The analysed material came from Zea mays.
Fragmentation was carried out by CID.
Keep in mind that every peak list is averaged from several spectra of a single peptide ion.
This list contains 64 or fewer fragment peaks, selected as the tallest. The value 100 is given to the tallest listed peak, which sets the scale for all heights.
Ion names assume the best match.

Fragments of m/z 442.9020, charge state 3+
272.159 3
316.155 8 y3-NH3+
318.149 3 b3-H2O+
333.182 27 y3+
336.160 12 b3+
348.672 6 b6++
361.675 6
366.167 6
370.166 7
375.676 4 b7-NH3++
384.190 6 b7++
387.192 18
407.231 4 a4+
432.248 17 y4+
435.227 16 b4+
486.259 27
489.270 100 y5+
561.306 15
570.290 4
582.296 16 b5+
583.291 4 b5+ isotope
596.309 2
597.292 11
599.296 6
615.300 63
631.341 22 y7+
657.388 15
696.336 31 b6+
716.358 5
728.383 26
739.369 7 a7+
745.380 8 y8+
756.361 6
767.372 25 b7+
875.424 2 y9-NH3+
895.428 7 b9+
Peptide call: PTHVFNAAGVTGR [secure]
Theoretical neutral mass: 1325.6840 Da
Explained intensity: 60%
Backbone bonds with an ion: 8 of 12